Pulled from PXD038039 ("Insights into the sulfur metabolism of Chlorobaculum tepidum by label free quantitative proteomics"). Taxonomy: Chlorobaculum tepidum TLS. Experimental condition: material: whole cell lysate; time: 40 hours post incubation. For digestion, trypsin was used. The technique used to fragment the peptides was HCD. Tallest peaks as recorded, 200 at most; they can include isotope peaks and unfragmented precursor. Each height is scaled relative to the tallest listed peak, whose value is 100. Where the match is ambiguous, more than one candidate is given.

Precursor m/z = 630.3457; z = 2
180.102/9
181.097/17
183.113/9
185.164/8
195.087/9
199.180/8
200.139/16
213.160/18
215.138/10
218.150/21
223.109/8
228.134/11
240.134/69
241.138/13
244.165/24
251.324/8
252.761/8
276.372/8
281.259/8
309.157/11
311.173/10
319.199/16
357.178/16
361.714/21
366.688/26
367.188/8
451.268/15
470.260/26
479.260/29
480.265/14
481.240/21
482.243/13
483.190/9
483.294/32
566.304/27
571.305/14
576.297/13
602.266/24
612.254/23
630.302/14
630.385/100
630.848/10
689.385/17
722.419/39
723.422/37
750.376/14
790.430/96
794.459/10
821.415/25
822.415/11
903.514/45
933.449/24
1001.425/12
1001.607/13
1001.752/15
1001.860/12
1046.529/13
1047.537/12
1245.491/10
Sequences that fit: {"(ac)-GEKITIEQTAK": "98%"}
PTMs: acetylation on the N-terminus
Chemical formula: C54H94N14O20
Precursor error: -0.0 ppm
Explained intensity: 24%
Backbone bonds with an ion: 6 of 10
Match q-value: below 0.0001
Organism: Chlorobaculum tepidum
Neutral mass: 1258.677 Da
Order not fixed by the main ion series: G1-K3, E7-Q8, A10-K11
Fragment assignments:
200.139 → y2-H2O
218.150 → y2
319.199 → y3
357.178 → b3
470.260 → b4
571.305 → b5
576.297 → y5
689.385 → y6
790.430 → y7
903.514 → y8